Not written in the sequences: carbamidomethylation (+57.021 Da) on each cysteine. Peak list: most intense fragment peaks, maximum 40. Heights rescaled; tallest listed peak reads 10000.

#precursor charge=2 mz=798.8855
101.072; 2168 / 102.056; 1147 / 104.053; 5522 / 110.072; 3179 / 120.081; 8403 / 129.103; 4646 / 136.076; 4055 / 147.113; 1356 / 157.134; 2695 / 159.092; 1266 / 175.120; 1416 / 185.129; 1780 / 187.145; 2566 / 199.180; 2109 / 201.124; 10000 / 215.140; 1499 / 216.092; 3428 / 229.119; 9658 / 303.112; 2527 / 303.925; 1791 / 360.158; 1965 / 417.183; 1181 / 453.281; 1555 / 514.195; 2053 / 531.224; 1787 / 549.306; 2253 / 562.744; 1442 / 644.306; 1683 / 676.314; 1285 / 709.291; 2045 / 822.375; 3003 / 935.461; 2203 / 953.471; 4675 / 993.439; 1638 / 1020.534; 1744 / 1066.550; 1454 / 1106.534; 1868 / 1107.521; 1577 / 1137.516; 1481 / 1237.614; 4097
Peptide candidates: {"DLMGNIEQNEHAII": 0.90}
Mods: none; Chemical formula: C67H109N19O24S; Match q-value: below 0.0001; Protein: Macrophage mannose receptor 1 (Mrc1, Q61830); Residues: 1443-1456; Protein's organism: Mus musculus; Observed mass: 1595.756 Da; Order taken from the database: D1-L2, E7-E10, H11-I14
Ion assignments: 101.072 = Q immonium, 102.056 = E immonium, 104.053 = M immonium, 110.072 = H immonium, 157.134 = int(AI-CO), 185.129 = int(AI), 201.124 = a2, 229.119 = b2, 303.112 = int(MGN), 360.158 = b3, 417.183 = b4, 453.281 = y4, 514.195 = b5-NH3, 531.224 = b5, 644.306 = b6, 676.314 = y12-NH3 2+, 935.461 = y8-H2O, 953.471 = y8, 1066.550 = y9, 1237.614 = y11

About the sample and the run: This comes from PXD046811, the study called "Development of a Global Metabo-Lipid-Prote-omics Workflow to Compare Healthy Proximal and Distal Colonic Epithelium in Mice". Sample source (organism): Mus musculus. Conditions of this sample: genotype: wild type; health: healthy. enzyme=trypsin. Acquisition details: instrument Q Exactive HF-X, fragmentation HCD.